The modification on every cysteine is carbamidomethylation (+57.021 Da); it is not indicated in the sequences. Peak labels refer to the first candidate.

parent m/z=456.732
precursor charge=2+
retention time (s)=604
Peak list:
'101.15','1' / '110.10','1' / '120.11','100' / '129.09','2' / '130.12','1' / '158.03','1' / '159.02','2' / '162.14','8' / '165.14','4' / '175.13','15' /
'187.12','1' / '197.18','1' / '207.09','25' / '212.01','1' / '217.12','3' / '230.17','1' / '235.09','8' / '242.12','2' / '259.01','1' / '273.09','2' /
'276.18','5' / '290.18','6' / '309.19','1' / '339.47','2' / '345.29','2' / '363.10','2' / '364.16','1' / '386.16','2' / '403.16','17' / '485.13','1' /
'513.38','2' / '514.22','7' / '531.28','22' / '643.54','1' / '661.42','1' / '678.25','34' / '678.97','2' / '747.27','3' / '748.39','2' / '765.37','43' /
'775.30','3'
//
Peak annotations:
175.13,y(1)
290.18,y(2)
403.16,y(3)
531.28,y(4)
678.25,y(5)
765.37,y(6)
235.09,b(2)
273.09,y(2)-17
513.38,y(4)-18
514.22,y(4)-17
747.27,y(6)-18
217.12,b(2)-18
207.09,a(2)
Peptide: FSFQIDR
Chance of being right: 99%
Molecular formula: C42H61N11O12; Share of listed intensity explained: 55%; Cleavages seen: 6 of 6; Measured neutral mass: 911.449 Da; Order taken from the database: none

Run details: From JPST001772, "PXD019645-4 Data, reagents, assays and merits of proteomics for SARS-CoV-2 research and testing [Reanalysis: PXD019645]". Digestion was done with trypsin. MS/MS acquired on Orbitrap Fusion Lumos. Expect fragment mass errors of up to 0.5 m/z.